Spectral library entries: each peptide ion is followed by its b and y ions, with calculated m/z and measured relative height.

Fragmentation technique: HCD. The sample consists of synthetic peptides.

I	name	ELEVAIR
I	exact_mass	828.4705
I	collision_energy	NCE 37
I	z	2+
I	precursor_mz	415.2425
175.119,78 (y(1))
229.658,1 (y(4)(2+))
243.134,10 (b(2))
288.203,28 (y(2))
359.240,100 (y(3))
372.177,1 (b(3))
458.309,76 (y(4))
587.351,74 (y(5))
700.435,4 (y(6))
$$$$

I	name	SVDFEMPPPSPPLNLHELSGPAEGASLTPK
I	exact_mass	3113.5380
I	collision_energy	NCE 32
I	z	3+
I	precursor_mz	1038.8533
147.113,6 (y(1))
187.108,10 (b(2))
244.166,27 (y(2))
302.135,28 (b(3))
345.213,15 (y(3))
449.203,9 (b(4))
458.297,3 (y(4))
485.764,2 (y(10)(2+))
545.329,5 (y(5))
578.246,21 (b(5))
616.366,2 (y(6))
673.388,10 (y(7))
709.286,5 (b(6))
747.383,2 (y(15)(2+))
802.430,5 (y(8))
806.339,2 (b(7))
917.489,7 (y(18)(2+))
970.520,8 (y(10))
1014.542,38 (y(20)(2+))
1027.542,12 (y(11))
1058.058,5 (y(21)(2+))
1106.584,18 (y(22)(2+))
1114.574,14 (y(12))
1155.110,56 (y(23)(2+))
1203.637,100 (y(24)(2+))
1221.586,2 (b(23)(2+))
1227.658,9 (y(13))
1269.157,3 (y(25)(2+))
1356.701,6 (y(14))
1493.759,6 (y(15))
1720.886,2 (y(17))
$$$$

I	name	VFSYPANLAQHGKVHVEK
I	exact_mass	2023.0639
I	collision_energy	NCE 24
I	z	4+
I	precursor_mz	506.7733
147.113,3 (y(1))
247.144,14 (b(2))
334.176,4 (b(3))
415.907,1 (y(11)(3+))
453.921,2 (y(12)(3+))
467.267,2 (y(8)(2+))
497.239,6 (b(4))
509.951,100 (y(14)(3+))
512.283,1 (y(4))
531.296,1 (y(9)(2+))
564.306,14 (y(15)(3+))
566.815,10 (y(10)(2+))
593.316,10 (y(16)(3+))
594.292,2 (b(5))
623.357,6 (y(11)(2+))
642.339,9 (y(17)(3+))
643.320,2 (b(12)(2+))
665.329,2 (b(6))
680.378,13 (y(12)(2+))
707.367,3 (b(13)(2+))
715.897,4 (y(13)(2+))
764.423,55 (y(14)(2+))
779.372,2 (b(7))
845.955,2 (y(15)(2+))
$$$$

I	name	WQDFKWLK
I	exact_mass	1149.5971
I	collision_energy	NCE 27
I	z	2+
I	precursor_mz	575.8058
147.113,35 (y(1))
260.197,14 (y(2))
315.145,32 (b(2))
430.172,9 (b(3))
446.211,2 (b(6)(2+))
446.276,19 (y(3))
482.766,15 (y(7)(2+))
502.753,2 (b(7)(2+))
574.371,6 (y(4))
705.336,4 (b(5))
721.440,16 (y(5))
836.466,100 (y(6))
891.415,7 (b(6))
964.525,31 (y(7))
1004.499,17 (b(7))
$$$$

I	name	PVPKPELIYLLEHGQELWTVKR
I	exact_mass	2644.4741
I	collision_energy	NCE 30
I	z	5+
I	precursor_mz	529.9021
175.119,3 (y(1))
197.128,15 (b(2))
252.169,1 (y(4)(2+))
268.169,1 (y(6)(3+))
294.181,1 (b(3))
303.214,1 (y(2))
345.208,1 (y(5)(2+))
401.750,1 (y(6)(2+))
402.282,2 (y(3))
418.563,2 (y(10)(3+))
461.577,1 (y(11)(3+))
466.272,1 (y(7)(2+))
499.272,2 (y(12)(3+))
503.330,7 (y(4))
519.305,1 (b(9)(2+))
529.636,11 (b(14)(3+))
530.301,100 (y(8)(2+))
536.967,3 (y(13)(3+))
558.812,4 (y(9)(2+))
572.322,1 (b(15)(3+))
591.321,8 (y(14)(3+))
615.337,1 (b(16)(3+))
627.341,4 (y(10)(2+))
629.016,1 (y(15)(3+))
691.862,3 (y(11)(2+))
742.076,26 (y(18)(3+))
748.404,4 (y(12)(2+))
761.456,2 (b(7))
804.946,2 (y(13)(2+))
874.540,1 (b(8))
886.478,5 (y(14)(2+))
922.501,2 (b(16)(2+))
943.020,2 (y(15)(2+))
999.562,2 (y(16)(2+))
$$$$

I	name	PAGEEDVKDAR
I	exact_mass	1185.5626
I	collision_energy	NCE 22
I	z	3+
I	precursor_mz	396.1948
169.097,12 (b(2))
175.119,1 (y(1))
226.119,2 (b(3))
245.143,7 (y(4)(2+))
246.156,31 (y(2))
294.677,100 (y(5)(2+))
352.190,4 (y(6)(2+))
355.161,5 (b(4))
361.183,16 (y(3))
416.712,6 (y(7)(2+))
471.214,20 (b(9)(2+))
481.233,3 (y(8)(2+))
484.204,3 (b(5))
489.278,12 (y(4))
509.744,55 (y(9)(2+))
545.262,72 (y(10)(2+))
588.346,2 (y(5))
599.231,45 (b(6))
698.299,2 (b(7))
703.373,2 (y(6))
832.416,1 (y(7))
$$$$

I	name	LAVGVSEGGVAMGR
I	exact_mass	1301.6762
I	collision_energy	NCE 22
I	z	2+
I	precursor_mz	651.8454
175.119,3 (y(1))
185.128,18 (b(2))
232.140,8 (y(2))
284.197,5 (b(3))
341.218,18 (b(4))
363.181,4 (y(3))
434.218,10 (y(4))
440.287,16 (b(5))
527.319,3 (b(6))
559.785,100 (y(12)(2+))
590.308,9 (y(6))
647.329,28 (y(7))
656.361,3 (b(7))
776.372,18 (y(8))
863.404,77 (y(9))
962.472,5 (y(10))
1019.494,34 (y(11))
1118.562,13 (y(12))
$$$$

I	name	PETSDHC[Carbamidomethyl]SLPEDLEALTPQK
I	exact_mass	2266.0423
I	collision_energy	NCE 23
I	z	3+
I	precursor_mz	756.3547
147.113,6 (y(1))
227.103,16 (b(2))
275.171,1 (y(2))
372.224,41 (y(3))
414.153,7 (b(7)(2+))
457.669,20 (b(8)(2+))
473.272,46 (y(4))
514.211,44 (b(9)(2+))
530.209,2 (b(5))
562.737,6 (b(10)(2+))
586.356,21 (y(5))
620.825,100 (y(11)(2+))
627.259,16 (b(11)(2+))
657.393,35 (y(6))
667.268,5 (b(6))
677.367,3 (y(12)(2+))
684.772,62 (b(12)(2+))
741.314,33 (b(13)(2+))
786.436,42 (y(7))
800.898,2 (y(14)(2+))
805.836,38 (b(14)(2+))
841.354,40 (b(15)(2+))
869.427,5 (y(15)(2+))
897.896,28 (b(16)(2+))
899.520,11 (y(8))
914.331,6 (b(8))
926.941,3 (y(16)(2+))
948.420,19 (b(17)(2+))
1014.547,14 (y(9))
1020.981,13 (y(18)(2+))
1027.415,63 (b(9))
1060.976,5 (b(19)(2+))
1085.502,5 (y(19)(2+))
1143.589,7 (y(10))
1240.642,46 (y(11))
1253.510,2 (b(11))
$$$$

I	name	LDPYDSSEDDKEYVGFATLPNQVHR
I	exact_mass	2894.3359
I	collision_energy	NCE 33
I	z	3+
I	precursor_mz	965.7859
175.119,12 (y(1))
229.118,6 (b(2))
312.178,7 (y(2))
375.704,17 (y(6)(2+))
432.246,3 (y(7)(2+))
539.305,4 (y(4))
653.348,7 (y(5))
750.401,100 (y(6))
751.399,27 (y(13)(2+))
863.485,19 (y(7))
964.532,31 (y(8))
1035.569,21 (y(9))
1182.638,8 (y(10))
1204.062,5 (y(21)(2+))
1239.659,30 (y(11))
1338.728,10 (y(12))
1501.791,4 (y(13))
$$$$

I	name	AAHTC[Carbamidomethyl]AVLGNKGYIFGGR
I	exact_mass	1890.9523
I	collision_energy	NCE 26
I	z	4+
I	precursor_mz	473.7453
143.081,1 (b(2))
175.119,2 (y(1))
218.619,6 (y(4)(2+))
232.140,1 (y(2))
271.113,2 (b(5)(2+))
275.161,1 (y(5)(2+))
280.140,2 (b(3))
289.162,19 (y(3))
306.632,9 (b(6)(2+))
356.166,5 (b(7)(2+))
381.188,2 (b(4))
394.552,2 (y(11)(3+))
412.708,1 (b(8)(2+))
436.230,31 (y(4))
449.251,6 (y(8)(2+))
498.240,1 (b(10)(2+))
506.272,5 (y(9)(2+))
534.783,51 (y(10)(2+))
541.219,9 (b(5))
549.314,7 (y(5))
562.287,1 (b(11)(2+))
583.967,1 (y(16)(3+))
590.798,5 (b(12)(2+))
591.325,100 (y(11)(2+))
612.256,46 (b(6))
640.859,10 (y(12)(2+))
672.330,12 (b(13)(2+))
676.378,1 (y(13)(2+))
711.324,24 (b(7))
712.378,4 (y(6))
728.872,3 (b(14)(2+))
769.399,21 (y(7))
824.408,3 (b(8))
881.430,1 (b(9))
897.494,2 (y(8))
995.473,1 (b(10))
1068.558,1 (y(10))
$$$$